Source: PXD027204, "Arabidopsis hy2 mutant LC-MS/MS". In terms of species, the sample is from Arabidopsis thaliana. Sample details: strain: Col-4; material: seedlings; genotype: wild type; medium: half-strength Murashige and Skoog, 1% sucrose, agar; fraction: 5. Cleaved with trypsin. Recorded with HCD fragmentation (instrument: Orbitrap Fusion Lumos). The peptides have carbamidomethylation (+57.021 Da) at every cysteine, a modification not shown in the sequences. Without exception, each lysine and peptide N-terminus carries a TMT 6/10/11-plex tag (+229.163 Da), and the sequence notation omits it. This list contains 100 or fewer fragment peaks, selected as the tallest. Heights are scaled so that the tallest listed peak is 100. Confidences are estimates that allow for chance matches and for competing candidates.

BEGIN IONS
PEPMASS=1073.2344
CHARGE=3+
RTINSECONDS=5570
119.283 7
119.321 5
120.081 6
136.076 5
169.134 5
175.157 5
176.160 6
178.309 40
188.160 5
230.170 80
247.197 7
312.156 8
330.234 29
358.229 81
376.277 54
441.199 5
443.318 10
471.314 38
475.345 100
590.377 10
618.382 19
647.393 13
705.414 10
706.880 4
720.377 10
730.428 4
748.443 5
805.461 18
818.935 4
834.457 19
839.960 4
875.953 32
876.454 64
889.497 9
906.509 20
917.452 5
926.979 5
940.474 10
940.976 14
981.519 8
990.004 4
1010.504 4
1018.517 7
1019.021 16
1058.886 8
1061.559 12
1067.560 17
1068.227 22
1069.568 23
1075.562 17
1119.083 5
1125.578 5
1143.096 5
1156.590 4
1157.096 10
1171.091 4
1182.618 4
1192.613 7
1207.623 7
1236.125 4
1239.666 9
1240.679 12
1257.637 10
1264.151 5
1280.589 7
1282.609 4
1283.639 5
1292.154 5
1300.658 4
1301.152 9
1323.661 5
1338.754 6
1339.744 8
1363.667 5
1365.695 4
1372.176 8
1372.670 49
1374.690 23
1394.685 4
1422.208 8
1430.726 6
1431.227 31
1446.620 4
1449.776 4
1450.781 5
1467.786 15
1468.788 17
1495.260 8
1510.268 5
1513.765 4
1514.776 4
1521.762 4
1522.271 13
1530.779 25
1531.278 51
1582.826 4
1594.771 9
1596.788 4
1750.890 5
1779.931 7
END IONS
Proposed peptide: QIFSEFSGGTRPVDEVGLYTGTGDVK
Estimated confidence: firm, 99%
Bonds covered: 23 of 25 | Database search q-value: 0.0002 | Neutral mass: 3216.681 Da | Residues the ladder does not order: G9-T10, P12-V13
Annotated peaks: 120.081 (imm(F)), 136.076 (imm(Y)), 230.170 (tag ion), 312.156 (internal PVD), 330.234 (a1), 358.229 (b1), 376.277 (y1), 441.199 (internal PVDE), 443.318 (a2), 471.314 (b2), 475.345 (y2), 590.377 (y3), 618.382 (b3), 647.393 (y4), 705.414 (b4), 720.377 (b11++), 730.428 (y5-H2O), 748.443 (y5), 805.461 (y6), 834.457 (b5), 875.953 (b14++), 876.454 (b14++ 13C), 906.509 (y7), 940.474 (b15++), 940.976 (b15++ 13C), 981.519 (b6), 990.004 (b16++), 1018.517 (b17++), 1067.560 (parent-NH3+++), 1069.568 (y8), 1075.562 (y19++), 1119.083 (y20++), 1125.578 (b8), 1156.590 (b19++), 1157.096 (b19++ 13C), 1192.613 (y21++), 1239.666 (y10), 1240.679 (y10 13C), 1283.639 (b10), 1292.154 (y23-NH3++), 1300.658 (y23++), 1301.152 (y23++ 13C), 1338.754 (y11), 1363.667 (b24-NH3++), 1372.176 (b24++), 1422.208 (y25-NH3++), 1430.726 (y25++), 1449.776 (y12-H2O), 1450.781 (y12-H2O 13C), 1467.786 (y12), 1468.788 (y12 13C), 1582.826 (y13), 1750.890 (b14)